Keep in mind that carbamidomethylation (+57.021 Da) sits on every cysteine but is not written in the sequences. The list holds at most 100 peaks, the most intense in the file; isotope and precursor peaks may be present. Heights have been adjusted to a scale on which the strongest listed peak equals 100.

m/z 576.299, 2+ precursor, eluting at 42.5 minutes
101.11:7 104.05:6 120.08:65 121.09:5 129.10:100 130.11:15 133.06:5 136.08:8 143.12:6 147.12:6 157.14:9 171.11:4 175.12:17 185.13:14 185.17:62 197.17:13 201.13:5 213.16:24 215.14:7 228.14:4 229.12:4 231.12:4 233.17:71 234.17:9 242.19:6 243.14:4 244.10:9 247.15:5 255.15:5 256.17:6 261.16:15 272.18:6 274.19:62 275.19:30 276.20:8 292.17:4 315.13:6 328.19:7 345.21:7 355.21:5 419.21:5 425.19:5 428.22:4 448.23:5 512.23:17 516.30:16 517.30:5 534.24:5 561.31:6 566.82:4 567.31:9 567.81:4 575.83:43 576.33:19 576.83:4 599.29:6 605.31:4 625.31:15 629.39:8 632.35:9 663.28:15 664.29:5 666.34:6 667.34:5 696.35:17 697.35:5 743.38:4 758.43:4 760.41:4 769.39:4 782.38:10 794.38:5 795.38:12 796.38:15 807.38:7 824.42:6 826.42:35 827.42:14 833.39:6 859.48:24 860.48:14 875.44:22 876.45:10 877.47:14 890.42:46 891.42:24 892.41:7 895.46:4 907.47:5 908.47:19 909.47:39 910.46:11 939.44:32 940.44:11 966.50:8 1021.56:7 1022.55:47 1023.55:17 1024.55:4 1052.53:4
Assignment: VLDQALSM[+15.9949]MK
Est. probability: 85%
Other contenders: VLDQALSMM[+15.9949]K 10%
The doubt is over which residue is modified.
Elemental formula: C48H86N12O16S2
Source protein: PTS sugar transporter subunit IIB (RAK27_08310, A0AAW9K8Q3)
Residues: 96-105
Measured neutral mass: 1150.583 Da
Peaks accounted for (first sequence): y1-H2O 129.10, a2 185.17, y8 939.44, b2 213.16, y8-CH4SO 875.44, y4 512.23, y6 696.35, y5 625.31, y1-H2O isotope 130.11, y8 isotope 940.44, y8-CH4SO isotope 876.45, y6-CH4SO 632.35, b3 328.19, imm K 101.11, y7-NH3 807.38, y7 824.42, y1 147.12, imm M 104.05, y5-CH4SO 561.31, y6 isotope 697.35, y3 425.19, y4-CH4SO 448.23, y7-CH4SO 760.41, y9 1052.53
Looks chimeric with: FLGGIEDM[+15.9949]PR (2+, m/z 575.79): y1 175.12, b2 261.16, y2 272.18, y3 419.21, y4 534.24, y5 663.28, y7 833.39, y8 890.42

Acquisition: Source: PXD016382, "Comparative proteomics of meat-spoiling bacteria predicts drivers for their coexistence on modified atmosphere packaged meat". Conditions of this sample: material: bacterial cells; medium: meat simulation medium; time: exponential growth phase. The protease used was trypsin. The instrument was Q Exactive HF-X, and the fragmentation method was HCD.